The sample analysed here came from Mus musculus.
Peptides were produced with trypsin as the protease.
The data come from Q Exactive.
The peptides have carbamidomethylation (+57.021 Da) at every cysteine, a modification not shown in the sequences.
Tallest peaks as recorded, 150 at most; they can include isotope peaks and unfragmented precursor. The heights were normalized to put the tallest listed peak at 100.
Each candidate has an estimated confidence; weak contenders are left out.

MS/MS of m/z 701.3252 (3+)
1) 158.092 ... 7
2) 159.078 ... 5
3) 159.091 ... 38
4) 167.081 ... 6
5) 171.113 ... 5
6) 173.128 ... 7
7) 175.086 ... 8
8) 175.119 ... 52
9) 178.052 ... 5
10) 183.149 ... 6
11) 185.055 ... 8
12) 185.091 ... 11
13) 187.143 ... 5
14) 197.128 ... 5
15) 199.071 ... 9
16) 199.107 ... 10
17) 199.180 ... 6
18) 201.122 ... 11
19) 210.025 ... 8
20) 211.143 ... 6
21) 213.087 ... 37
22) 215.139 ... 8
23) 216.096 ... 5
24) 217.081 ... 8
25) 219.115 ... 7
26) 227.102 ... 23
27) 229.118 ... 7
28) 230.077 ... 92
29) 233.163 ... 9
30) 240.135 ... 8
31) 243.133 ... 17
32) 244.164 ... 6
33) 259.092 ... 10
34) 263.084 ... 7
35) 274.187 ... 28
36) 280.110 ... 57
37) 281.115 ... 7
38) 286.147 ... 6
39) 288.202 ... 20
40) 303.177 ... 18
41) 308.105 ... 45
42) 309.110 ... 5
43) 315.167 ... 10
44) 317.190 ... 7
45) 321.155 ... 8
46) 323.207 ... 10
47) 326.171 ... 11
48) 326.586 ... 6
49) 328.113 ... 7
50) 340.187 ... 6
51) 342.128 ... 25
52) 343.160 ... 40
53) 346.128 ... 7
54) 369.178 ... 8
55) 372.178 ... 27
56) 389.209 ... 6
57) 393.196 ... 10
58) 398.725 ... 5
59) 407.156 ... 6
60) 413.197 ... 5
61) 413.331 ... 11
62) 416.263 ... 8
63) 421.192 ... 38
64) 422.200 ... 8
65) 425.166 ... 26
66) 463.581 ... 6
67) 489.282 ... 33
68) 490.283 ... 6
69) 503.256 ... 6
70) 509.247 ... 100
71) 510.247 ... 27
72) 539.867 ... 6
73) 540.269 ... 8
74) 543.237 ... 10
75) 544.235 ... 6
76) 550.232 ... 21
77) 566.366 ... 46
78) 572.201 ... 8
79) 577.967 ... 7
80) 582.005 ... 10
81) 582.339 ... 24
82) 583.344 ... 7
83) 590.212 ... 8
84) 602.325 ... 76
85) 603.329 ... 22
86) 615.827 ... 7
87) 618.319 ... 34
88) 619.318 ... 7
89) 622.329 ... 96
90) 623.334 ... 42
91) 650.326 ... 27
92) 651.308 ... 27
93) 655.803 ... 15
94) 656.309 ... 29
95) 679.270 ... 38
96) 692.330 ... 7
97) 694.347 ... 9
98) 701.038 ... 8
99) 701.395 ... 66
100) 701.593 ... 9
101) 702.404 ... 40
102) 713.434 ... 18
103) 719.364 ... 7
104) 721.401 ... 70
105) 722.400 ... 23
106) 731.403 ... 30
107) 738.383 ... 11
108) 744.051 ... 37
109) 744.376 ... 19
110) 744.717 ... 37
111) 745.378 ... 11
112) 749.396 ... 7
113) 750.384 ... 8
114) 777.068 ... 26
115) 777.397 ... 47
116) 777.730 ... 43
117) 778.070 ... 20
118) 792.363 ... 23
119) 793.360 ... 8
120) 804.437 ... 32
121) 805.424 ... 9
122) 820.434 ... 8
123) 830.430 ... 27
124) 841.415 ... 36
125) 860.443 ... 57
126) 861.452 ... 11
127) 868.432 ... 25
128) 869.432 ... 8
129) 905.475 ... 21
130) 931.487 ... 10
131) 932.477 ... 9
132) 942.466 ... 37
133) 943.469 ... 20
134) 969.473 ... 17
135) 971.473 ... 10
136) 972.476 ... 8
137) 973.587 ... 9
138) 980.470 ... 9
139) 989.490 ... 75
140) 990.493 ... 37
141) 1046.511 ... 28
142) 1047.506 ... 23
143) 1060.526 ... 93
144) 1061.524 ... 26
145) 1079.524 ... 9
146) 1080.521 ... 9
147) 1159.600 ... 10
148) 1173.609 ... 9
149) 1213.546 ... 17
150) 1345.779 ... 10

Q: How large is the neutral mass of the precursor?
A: Computed: 2100.954 Da. Method: (m/z − 1.00728) × 3.

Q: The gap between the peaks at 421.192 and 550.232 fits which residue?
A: Observed 129.040, residue mass 129.043, matched to glutamate (E).

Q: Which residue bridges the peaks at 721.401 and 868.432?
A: Subtraction gives 147.031, which matches the residue mass of methionine (M) with oxidation (147.035).

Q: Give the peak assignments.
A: 175.119: y(1) | 509.247: y(4) | 622.329: y(5) | 721.401: y(6) | 868.432: y(7) | 969.473: y(8) | 1213.546: y(10) | 655.803: y(11)++ | 971.473: y(16)++ | 308.105: b(2) | 421.192: b(3) | 550.232: b(4) | 679.270: b(5) | 792.363: b(6) | 158.092: y(1)-NH3 | 321.155: y(2)-NH3 | 804.437: y(7)-CH4SO | 1080.521: y(9)-H2O | 280.110: a(2) | 393.196: a(3) | 326.171: IPD internal | 340.187: EIP internal | 342.128: PDE internal | 372.178: IEE internal | 590.212: PDETM(+15.99) internal | 281.115: a(2) iso1 | 309.110: b(2) iso1 | 510.247: y(4) iso1 | 623.334: y(5) iso1 | 722.400: y(6) iso1 | 793.360: b(6) iso1 | 869.432: y(7) iso1

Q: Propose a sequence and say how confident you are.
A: CFIEEIPDETM(+15.99)VIGNYR
Posterior probability: 0.99

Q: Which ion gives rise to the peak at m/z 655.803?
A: The ion y(11)++ gives the peak at m/z 655.803; it corresponds to the last 11 residues (PDETMVIGNYR), charge 2+.